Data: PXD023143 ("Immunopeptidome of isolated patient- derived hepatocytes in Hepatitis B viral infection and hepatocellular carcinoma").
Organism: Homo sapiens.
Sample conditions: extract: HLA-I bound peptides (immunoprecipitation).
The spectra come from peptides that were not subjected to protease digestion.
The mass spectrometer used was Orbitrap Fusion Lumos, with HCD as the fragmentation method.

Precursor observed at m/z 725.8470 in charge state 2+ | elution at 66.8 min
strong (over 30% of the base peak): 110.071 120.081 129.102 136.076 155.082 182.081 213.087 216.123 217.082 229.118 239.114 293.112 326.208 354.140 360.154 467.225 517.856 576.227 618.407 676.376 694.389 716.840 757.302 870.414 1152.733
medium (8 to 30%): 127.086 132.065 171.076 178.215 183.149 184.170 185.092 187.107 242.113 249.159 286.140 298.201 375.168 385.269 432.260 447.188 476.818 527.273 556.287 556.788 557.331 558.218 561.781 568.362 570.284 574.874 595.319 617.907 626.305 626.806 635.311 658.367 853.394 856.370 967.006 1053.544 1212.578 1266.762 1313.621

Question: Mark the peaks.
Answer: {"182.081": "y1", "757.302": "y6", "856.370": "y7", "1212.578": "y10", "1313.621": "y11", "239.114": "b2", "354.140": "b3", "467.225": "b4", "595.319": "b5", "694.389": "b6", "1053.544": "b9", "527.273": "b9²⁺", "635.311": "b11²⁺", "293.112": "y2-H2O", "676.376": "b6-H2O", "561.781": "b10-H2O²⁺", "626.305": "b11-H2O²⁺", "716.840": "precursor-H2O²⁺", "185.092": "internal-PD-CO", "213.087": "internal-PD", "217.082": "internal-TD", "229.118": "internal-DI", "360.154": "internal-PDF", "447.188": "internal-PDFS", "576.227": "internal-PDFSE", "110.071": "imm H", "120.081": "imm F", "136.076": "imm Y", "626.806": "b11-H2O²⁺ M+1"}

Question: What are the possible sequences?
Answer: HTDIKVPDFSEY
Probability correct: 99%
Alternative assignments: none in contention

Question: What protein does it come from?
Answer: Putative cytochrome b-c1 complex subunit Rieske-like protein 1 (UQCRFS1P1, P0C7P4), residues 89 to 100; it is shared, with other genes numbering 1.

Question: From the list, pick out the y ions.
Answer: y1, y6, y7, y10 and y11.